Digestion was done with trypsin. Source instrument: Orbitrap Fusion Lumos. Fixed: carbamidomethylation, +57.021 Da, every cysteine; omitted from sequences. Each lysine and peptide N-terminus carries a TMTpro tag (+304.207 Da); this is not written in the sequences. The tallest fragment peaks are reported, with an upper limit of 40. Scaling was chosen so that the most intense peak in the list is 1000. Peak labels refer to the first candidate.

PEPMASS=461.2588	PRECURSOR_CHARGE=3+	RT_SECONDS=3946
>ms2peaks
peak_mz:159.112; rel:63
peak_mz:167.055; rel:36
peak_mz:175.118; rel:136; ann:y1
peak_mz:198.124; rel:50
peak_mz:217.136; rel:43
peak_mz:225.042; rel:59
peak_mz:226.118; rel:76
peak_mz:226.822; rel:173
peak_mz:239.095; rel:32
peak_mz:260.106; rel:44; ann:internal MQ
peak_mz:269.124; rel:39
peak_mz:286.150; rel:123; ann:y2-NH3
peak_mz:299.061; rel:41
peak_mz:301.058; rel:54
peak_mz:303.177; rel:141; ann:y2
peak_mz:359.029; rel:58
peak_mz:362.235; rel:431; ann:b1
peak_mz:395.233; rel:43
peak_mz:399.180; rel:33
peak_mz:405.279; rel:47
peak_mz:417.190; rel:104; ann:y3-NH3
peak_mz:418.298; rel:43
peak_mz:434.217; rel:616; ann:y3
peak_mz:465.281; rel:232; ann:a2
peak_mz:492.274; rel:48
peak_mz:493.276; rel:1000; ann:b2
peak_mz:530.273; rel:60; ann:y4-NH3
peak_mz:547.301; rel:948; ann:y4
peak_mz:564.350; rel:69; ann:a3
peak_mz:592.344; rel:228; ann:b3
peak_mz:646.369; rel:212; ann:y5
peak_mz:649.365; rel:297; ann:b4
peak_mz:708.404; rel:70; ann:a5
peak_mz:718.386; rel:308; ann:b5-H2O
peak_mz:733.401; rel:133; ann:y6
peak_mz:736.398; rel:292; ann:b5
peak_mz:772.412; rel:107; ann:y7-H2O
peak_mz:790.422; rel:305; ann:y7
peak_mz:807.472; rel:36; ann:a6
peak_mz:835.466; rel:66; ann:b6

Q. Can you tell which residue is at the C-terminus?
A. Residue: arginine (R).

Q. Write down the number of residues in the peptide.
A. 10 residues in total.

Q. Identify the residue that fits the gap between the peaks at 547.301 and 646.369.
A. The distance between the peaks is 99.068, which fits the residue mass of valine (V), 99.068.

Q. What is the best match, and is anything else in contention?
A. GMVGSVLMQR 0.99